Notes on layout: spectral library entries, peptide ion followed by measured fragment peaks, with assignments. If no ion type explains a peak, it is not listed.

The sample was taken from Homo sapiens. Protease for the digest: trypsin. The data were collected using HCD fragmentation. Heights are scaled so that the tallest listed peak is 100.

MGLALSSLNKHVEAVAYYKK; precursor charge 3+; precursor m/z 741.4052
104.053 32 imm M
110.072 13 imm H
129.103 89 y1-H2O
130.087 11 y1-NH3
136.076 15 imm Y
147.113 26 y1
185.129 13 internal LA
189.069 48 b2
242.150 28 internal GLA
275.208 19 y2
292.166 10 internal YK
302.154 85 b3
345.196 31 a4
355.234 6 internal GLAL
373.191 48 b4
438.272 13 y3
458.279 22 a5
486.275 10 b5
576.814 12 b11 2+
601.334 6 y4
641.023 16 y17 3+
668.377 6 y11 2+
672.371 12 y5
678.719 15 y18 3+
690.870 12 b13 2+
697.730 18 y19 3+
726.386 12 b14 2+
735.402 12 parent-H2O 3+
781.935 9 y13 2+
811.441 11 b16 2+
825.457 28 y14 2+
842.476 12 y7
859.965 11 y15-H2O 2+
860.462 13 y15-NH3 2+
868.970 100 y15 2+
892.968 6 b17 2+
917.006 5 y16-NH3 2+
925.515 69 y16 2+
961.030 57 y17 2+
961.532 76 y17 2+ isotope
971.521 28 y8
1046.085 30 y19 2+
1070.583 17 y9
1207.641 18 y10
How sure: very high